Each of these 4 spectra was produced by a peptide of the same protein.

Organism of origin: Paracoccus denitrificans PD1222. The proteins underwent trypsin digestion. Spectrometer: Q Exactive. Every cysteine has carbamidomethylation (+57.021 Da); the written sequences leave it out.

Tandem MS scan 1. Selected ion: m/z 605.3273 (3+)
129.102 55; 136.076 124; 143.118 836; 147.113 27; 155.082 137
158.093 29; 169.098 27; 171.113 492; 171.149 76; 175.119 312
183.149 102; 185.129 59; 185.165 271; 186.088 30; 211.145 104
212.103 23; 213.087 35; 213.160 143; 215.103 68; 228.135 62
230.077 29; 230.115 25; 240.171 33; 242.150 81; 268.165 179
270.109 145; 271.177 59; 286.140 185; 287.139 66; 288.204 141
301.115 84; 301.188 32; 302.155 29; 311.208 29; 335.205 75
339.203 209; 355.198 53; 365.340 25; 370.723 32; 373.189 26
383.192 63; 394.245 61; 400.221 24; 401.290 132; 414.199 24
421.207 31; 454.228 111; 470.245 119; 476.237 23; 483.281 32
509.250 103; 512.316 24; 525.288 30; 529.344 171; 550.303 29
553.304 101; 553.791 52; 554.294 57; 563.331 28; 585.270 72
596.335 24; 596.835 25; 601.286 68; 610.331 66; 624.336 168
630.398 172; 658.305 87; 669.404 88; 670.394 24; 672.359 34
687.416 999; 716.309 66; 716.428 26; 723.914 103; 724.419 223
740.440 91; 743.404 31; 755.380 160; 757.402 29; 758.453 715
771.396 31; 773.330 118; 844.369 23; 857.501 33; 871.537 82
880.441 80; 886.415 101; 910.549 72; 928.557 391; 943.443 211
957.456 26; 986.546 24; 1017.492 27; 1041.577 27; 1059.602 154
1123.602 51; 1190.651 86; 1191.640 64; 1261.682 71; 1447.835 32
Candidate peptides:
- AVDPGLAMMGLAGTQILR (prob. 99%)
Peaks accounted for: 143.118 a2 | 155.082 int PG | 158.093 y1-NH3 | 171.113 b2 | 175.119 y1 | 185.129 int LA | 212.103 int TQ-H2O | 213.087 int DP | 215.103 int VD | 230.115 int TQ | 242.150 int QI | 268.165 int PGL | 270.109 int DPG | 271.177 y2-NH3 | 286.140 b3 | 288.204 y2 | 302.155 int MGL | 335.205 y6-H2O++ | 339.203 int PGLA | 355.198 a4 | 370.723 y7-H2O++ | 373.189 int GLAM | 383.192 b4 | 400.221 int GTQI | 401.290 y3 | 470.245 int PGLAM | 512.316 y4-NH3 | 529.344 y4 | 553.304 b6 | 601.286 int PGLAMM | 624.336 b7 | 630.398 y5 | 669.404 y6-H2O | 670.394 y6-NH3 | 687.416 y6 | 740.440 y7-H2O | 755.380 b8 | 758.453 y7 | 871.537 y8 | 886.415 b9 | 910.549 y9-H2O | 928.557 y9 | 943.443 b10 | 1041.577 y10-H2O | 1059.602 y10 | 1190.651 y11 | 1261.682 y12

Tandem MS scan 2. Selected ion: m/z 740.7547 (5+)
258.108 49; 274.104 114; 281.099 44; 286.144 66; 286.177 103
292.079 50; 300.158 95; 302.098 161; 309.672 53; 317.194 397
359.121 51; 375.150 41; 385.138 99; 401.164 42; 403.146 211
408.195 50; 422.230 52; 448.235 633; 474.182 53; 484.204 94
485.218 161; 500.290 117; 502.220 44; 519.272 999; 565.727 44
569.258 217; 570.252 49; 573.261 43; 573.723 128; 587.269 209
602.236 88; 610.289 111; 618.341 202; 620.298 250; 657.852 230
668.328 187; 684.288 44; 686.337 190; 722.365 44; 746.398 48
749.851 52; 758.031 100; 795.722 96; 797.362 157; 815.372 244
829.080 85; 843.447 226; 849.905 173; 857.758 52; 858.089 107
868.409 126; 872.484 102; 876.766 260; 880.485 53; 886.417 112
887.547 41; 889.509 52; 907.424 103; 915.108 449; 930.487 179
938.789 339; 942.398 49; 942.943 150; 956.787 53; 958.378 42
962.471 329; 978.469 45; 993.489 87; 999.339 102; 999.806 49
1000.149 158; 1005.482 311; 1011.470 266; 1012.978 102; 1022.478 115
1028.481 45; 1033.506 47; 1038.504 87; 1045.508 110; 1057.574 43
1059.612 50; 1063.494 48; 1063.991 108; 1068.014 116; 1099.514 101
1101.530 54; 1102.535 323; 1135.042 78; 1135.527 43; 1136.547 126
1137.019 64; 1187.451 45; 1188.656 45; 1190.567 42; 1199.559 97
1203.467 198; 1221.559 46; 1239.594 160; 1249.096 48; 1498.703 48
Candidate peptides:
- LATDGEVEAADGSVLHLHADSICVHGDSPGAVAMAAR (prob. 99%)
Peaks accounted for: 258.108 int AAD | 274.104 int TDG | 286.177 b3 | 300.158 int VEA | 302.098 int DGE | 309.672 y6++ | 317.194 y3 | 403.146 int TDGE | 422.230 y9++ | 448.235 y4 | 519.272 y5 | 569.258 b6-H2O | 587.269 b6 | 618.341 y6 | 620.298 y13++ | 668.328 b7-H2O | 686.337 b7 | 746.398 y8 | 749.851 y15++ | 758.031 y22+++ | 795.722 y23+++ | 843.447 y9 | 849.905 y17++ | 857.758 y25+++ | 858.089 y25+++ isotope | 868.409 b9-H2O | 876.766 y26+++ | 886.417 b9 | 907.424 y18++ | 915.108 y27+++ | 930.487 y10 | 938.789 y28+++ | 942.943 y19++ | 962.471 y29+++ | 1005.482 y30+++ | 1011.470 y20++ | 1028.481 y11-NH3 | 1038.504 y31+++ | 1045.508 y11 | 1068.014 y21++ | 1102.535 y12 | 1136.547 y22++ | 1239.594 y13 | 1498.703 y15

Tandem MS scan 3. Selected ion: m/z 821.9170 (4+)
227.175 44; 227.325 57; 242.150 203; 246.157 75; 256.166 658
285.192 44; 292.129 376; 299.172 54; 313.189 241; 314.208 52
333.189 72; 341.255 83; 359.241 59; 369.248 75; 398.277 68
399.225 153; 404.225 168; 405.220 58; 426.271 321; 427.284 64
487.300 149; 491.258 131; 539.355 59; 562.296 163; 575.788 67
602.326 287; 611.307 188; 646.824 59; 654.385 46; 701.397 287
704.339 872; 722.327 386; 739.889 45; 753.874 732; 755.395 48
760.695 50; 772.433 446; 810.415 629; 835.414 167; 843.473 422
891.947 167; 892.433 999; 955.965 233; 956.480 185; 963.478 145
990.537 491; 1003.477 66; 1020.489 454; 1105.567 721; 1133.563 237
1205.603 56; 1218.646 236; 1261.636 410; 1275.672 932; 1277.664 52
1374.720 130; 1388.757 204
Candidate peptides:
- RPMDVTHAELAADVIYQIGALQGICASAGTR (prob. 99%)
Peaks accounted for: 242.150 int QI | 256.166 int LAA | 292.129 int YQ | 299.172 int QIG | 313.189 int ALQ | 333.189 y3 | 399.225 int ADVI | 404.225 y4 | 491.258 y5 | 562.296 y6 | 575.788 b10++ | 611.307 b11++ | 646.824 b12++ | 704.339 b13++ | 722.327 y7 | 753.874 b14++ | 810.415 b15++ | 835.414 y8 | 891.947 b16++ | 892.433 y9 | 1020.489 y10 | 1261.636 y13 | 1374.720 y14

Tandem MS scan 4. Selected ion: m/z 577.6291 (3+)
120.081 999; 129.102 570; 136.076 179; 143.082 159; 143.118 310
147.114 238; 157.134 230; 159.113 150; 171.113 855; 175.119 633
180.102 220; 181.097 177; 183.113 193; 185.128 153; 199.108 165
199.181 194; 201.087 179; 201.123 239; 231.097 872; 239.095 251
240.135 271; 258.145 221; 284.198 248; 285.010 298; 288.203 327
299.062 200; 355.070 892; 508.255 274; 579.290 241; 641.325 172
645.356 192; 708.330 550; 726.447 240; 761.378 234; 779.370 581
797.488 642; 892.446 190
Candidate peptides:
- QAAEAGLPTIAEAFADR (prob. 99%)
Peaks accounted for: 120.081 imm F | 175.119 y1 | 181.097 y3++ | 508.255 y4 | 579.290 y5 | 641.325 b7 | 708.330 y6 | 779.370 y7 | 892.446 y8

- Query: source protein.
  5-oxoprolinase subunit A (pxpA, A1AYU0).

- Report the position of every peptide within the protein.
  RPMDVTHAELAADVIYQIGALQGICASAGTR (76-106), AVDPGLAMMGLAGTQILR (136-153), QAAEAGLPTIAEAFADR (154-170), LATDGEVEAADGSVLHLHADSICVHGDSPGAVAMAAR (201-237).

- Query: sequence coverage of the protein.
  103 of 257 residues (40%).